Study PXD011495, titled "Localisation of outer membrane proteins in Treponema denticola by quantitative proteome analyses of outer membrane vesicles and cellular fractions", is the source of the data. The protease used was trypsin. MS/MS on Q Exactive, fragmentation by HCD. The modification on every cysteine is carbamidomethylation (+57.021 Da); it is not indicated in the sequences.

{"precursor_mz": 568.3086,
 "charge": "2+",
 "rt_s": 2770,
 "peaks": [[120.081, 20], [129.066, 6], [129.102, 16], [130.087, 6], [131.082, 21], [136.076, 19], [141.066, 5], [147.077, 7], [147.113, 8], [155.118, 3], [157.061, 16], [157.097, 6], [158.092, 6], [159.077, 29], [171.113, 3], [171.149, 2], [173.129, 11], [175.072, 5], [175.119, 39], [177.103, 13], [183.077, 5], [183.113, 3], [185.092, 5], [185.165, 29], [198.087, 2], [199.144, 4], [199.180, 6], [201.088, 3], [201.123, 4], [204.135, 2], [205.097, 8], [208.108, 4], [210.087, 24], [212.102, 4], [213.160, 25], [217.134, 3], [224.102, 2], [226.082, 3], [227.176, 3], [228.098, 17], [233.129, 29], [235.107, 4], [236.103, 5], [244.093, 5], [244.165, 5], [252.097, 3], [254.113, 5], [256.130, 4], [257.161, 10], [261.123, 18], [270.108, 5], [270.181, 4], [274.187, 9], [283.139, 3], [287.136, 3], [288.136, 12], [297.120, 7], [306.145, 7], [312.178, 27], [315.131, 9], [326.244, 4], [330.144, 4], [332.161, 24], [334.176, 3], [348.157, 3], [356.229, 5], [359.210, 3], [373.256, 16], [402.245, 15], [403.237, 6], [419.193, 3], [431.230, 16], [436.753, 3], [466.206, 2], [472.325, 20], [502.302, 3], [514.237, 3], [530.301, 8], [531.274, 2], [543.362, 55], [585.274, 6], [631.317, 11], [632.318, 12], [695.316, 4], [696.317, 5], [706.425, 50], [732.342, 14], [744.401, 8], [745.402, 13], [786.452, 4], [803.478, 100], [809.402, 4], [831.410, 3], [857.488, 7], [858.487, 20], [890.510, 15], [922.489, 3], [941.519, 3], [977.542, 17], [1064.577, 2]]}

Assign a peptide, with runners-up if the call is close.
ASSSPYAVVVR - 99%

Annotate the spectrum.
a(2) = 131.08; imm Y = 136.08; b(2)-H2O = 141.07; int. SS-CO = 147.08; int. SS-H2O = 157.06; int. SP-CO = 157.10; y(1)-NH3 = 158.09; b(2) = 159.08; int. AV = 171.11; int. VV-CO = 171.15; int. SS = 175.07; y(1) = 175.12; int. SP = 185.09; int. VV = 199.14; b(3)-H2O = 228.10; int. PY-CO = 233.13; int. YA = 235.11; y(2)-NH3 = 257.16; int. PY = 261.12; int. AVV = 270.18; y(2) = 274.19; b(4)-H2O = 315.13; int. SPY-H2O = 330.14; int. PYA = 332.16; int. YAV = 334.18; int. SPY = 348.16; y(3)-NH3 = 356.23; y(3) = 373.26; y(7)^2 = 402.25; int. SPYA = 419.19; int. PYAV = 431.23; y(8)-H2O^2 = 436.75; y(4) = 472.33; int. PYAVV = 530.30; y(5) = 543.36; y(6) = 706.43; y(7)-NH3 = 786.45; y(7) = 803.48; y(8) = 890.51; y(9) = 977.54; y(10) = 1064.58

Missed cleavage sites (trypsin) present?
None present.

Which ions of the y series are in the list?
y1, y2, y3, y4, y5, y6, y7, y8, y9 and y10.

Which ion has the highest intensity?
At m/z 803.478 the ion is y(7), which denotes the last 7 residues (PYAVVVR), charge 1+.